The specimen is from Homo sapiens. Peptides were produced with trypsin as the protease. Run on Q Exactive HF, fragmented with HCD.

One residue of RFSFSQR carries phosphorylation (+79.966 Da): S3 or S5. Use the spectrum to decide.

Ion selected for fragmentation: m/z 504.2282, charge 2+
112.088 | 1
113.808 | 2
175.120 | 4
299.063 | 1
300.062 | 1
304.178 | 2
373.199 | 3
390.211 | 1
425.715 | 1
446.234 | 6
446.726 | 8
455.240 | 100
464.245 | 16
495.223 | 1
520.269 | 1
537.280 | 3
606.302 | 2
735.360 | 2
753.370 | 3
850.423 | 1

The observation of y3 at 390.211 and y4 at 537.280 is consistent with S3 and inconsistent with S5. The modification is located at S3, i.e. RFS[Phospho]FSQR.

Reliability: almost certain, 99%
Ions assigned:
| m/z | ion |
|---|---|
| 112.088 | Imm-R-NH3 |
| 175.120 | y1 |
| 304.178 | b2 |
| 373.199 | b3-H3PO4 |
| 390.211 | y3 |
| 455.240 | precursor-H3PO4^2 |
| 495.223 | precursor-H2O^2 |
| 520.269 | b4-H3PO4 |
| 537.280 | y4 |
| 606.302 | y5-H3PO4 |
| 735.360 | b6-H3PO4 |
| 753.370 | y6-H3PO4 |